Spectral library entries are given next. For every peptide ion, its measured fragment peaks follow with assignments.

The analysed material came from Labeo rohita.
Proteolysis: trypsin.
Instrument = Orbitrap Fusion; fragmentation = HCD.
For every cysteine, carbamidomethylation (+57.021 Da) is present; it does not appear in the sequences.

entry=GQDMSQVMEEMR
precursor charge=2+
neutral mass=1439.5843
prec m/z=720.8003
120.080 = 20
127.086 = 10
129.065 = 17
129.101 = 27
136.075 = 18
147.112 = 24
159.090 = 24
169.059 = 24 <b2-NH3>
173.461 = 18
173.480 = 30
175.118 = 28 <y1>
185.164 = 27
186.086 = 38 <b2>
199.179 = 14
200.138 = 10
213.158 = 13
244.164 = 19
260.195 = 22
284.086 = 27 <b3-NH3>
301.112 = 75 <b3>
306.158 = 20 <y2>
344.190 = 18
435.199 = 17 <y3>
564.244 = 21 <y4>
590.320 = 12
667.852 = 12
678.327 = 11
687.373 = 59
695.281 = 60 <y5>
726.415 = 12
794.348 = 57 <y6>
797.460 = 12
807.374 = 13
922.408 = 37 <y7>
951.976 = 11
1009.435 = 100 <y8>
1011.430 = 12
1140.473 = 35 <y9>
1155.485 = 12
1255.499 = 72 <y10>
Assignment confidence: 0.99

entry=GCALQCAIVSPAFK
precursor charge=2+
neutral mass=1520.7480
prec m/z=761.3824
120.079 = 27 <Imm-F>
129.101 = 19 <y1-H2O>
136.075 = 12
147.112 = 13 <y1>
172.070 = 10
173.471 = 63
175.118 = 12
198.085 = 19
201.121 = 14
216.096 = 50
218.058 = 15 <b2>
242.148 = 9
289.094 = 41 <b3>
313.183 = 9 <int. ALQ>
319.138 = 10
329.181 = 9
372.153 = 9
374.181 = 9 <a4>
402.177 = 10 <b4>
456.182 = 10
462.268 = 27 <y4>
480.763 = 15
485.232 = 10
549.299 = 22 <y5>
596.312 = 12
647.296 = 10
648.371 = 10 <y6>
672.364 = 14
746.359 = 16
832.490 = 15 <y8>
845.429 = 22
944.497 = 17
960.517 = 100
992.512 = 27 <y9>
1102.556 = 10 <y10-H2O>
1104.538 = 29
1120.565 = 14 <y10>
1191.554 = 24
1304.656 = 10
1305.645 = 21
Assignment confidence: 0.99